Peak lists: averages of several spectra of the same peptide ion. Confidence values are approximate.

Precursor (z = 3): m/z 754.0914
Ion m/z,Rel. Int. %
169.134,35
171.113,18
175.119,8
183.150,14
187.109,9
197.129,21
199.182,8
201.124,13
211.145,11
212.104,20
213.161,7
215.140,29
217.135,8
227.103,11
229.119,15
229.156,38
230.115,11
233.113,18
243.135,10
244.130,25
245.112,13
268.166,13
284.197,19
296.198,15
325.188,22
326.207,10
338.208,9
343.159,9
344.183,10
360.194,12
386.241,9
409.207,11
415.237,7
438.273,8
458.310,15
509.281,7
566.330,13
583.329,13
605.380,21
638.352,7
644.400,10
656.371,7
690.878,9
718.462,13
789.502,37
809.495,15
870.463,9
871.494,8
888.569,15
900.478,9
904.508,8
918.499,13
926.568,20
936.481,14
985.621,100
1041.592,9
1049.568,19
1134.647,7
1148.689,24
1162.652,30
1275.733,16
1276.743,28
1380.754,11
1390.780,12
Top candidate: VALMMPN(deam)LLQYPVALFGILR
Estimated probability: 98%
Modifications: deamidation on N7
Molecular formula: C107H174N24O25S2
Share of listed intensity explained: 34%
Taxon: Escherichia coli
Order not shown by the fragments: V1-A2, M5-L9, G17-L19
Fragment ions: 985.621 y9; 789.502 y7; 1276.743 y11; 1148.689 y10; 605.380 y5; 284.197 b3; 171.113 b2; 458.310 y4; 888.569 y8; 566.330 y10-NH3^2+; 718.462 y6; 268.166 internal-PVA; 360.194 internal-YPV; 175.119 y1; 415.237 b4

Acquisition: In terms of species, the sample is from Escherichia coli. Fragmentation was carried out by HCD.